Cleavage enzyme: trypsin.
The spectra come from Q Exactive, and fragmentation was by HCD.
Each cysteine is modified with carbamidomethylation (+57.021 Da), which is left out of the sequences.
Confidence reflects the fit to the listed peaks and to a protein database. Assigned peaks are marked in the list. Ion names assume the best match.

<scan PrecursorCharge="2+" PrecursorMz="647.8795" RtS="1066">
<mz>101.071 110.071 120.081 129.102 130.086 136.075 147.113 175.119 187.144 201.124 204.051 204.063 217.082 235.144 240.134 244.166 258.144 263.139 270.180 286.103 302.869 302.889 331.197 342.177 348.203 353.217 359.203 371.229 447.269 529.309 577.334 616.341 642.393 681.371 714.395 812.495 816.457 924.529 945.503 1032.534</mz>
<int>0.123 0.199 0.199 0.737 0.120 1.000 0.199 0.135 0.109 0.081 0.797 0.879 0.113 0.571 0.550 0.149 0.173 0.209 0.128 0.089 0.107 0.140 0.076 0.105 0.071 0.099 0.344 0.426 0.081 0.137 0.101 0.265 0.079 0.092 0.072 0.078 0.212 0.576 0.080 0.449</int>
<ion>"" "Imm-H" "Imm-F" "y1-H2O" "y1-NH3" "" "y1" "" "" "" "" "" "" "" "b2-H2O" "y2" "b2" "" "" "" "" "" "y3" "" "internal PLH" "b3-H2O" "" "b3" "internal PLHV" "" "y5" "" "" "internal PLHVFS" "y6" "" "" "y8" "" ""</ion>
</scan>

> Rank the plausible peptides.
1. EKIPLHVFSPK	99%

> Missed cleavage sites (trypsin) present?
1, located after K2.

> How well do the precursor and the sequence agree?
m/z calculated: 647.8795. Resulting error: 0.0 ppm.

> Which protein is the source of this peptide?
Isoform 2 of PDZ and LIM domain protein 5 (Pdlim5, Q8CI51-2), residues 308 to 318 (shared; other genes: 2).

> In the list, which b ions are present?
b2 and b3.